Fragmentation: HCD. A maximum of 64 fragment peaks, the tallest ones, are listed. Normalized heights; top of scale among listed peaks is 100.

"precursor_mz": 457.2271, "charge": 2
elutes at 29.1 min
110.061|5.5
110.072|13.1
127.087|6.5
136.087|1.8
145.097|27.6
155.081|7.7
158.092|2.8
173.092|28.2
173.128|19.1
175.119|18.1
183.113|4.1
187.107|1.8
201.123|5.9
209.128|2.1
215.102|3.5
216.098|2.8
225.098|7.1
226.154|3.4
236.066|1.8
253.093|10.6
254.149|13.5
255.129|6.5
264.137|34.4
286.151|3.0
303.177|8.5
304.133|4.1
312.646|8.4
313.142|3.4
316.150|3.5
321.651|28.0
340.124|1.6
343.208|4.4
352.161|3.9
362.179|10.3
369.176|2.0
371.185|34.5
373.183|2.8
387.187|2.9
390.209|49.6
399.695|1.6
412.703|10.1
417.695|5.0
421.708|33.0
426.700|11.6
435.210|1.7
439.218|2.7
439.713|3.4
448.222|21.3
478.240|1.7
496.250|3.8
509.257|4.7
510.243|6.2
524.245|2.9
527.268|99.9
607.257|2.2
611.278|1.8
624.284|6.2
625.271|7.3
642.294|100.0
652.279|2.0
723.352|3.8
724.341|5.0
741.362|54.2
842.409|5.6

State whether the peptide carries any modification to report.
Negative.

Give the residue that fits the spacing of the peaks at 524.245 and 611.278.
The separation is 87.033, consistent with serine (S) at residue mass 87.032.

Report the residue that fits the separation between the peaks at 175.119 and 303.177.
The peaks are 128.058 apart, matching glutamine (Q) with residue mass 128.059.

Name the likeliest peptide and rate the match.
ATVDHSQR
Confidence: 99%
Other contenders: none

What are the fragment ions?
110.07 imm H
145.10 a2
155.08 b2-H2O
158.09 y1-NH3
173.09 b2
173.13 int. TV-CO
175.12 y1
183.11 int. TV-H2O
187.11 int. VD-CO
201.12 int. TV
215.10 int. VD
216.10 int. SQ
225.10 int. HS
253.09 int. DH
254.15 b3-H2O
255.13 y4-H2O 2+
264.14 y4 2+
286.15 y2-NH3
303.18 y2
312.65 y5-H2O 2+
316.15 int. TVD
321.65 y5 2+
340.12 int. DHS
352.16 int. VDH
362.18 y6-H2O 2+
369.18 b4-H2O
371.19 y6 2+
373.18 y3-NH3
387.19 b4
390.21 y3
412.70 y7-H2O 2+
421.71 y7 2+
448.22 p-H2O 2+
496.25 a5
509.26 y4-H2O
510.24 y4-NH3
524.25 b5
527.27 y4
611.28 b6
624.28 y5-H2O
625.27 y5-NH3
642.29 y5
723.35 y6-H2O
724.34 y6-NH3
741.36 y6
842.41 y7

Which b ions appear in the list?
b2, b4, b5 and b6.

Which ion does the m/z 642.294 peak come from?
It is y5 at m/z 642.294: the last 5 residues (DHSQR), charge 1+.

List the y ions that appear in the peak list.
y1, y2, y3, y4, y5, y6 and y7.

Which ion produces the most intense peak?
The ion y5 accounts for m/z 642.294: the last 5 residues (DHSQR), charge 1+.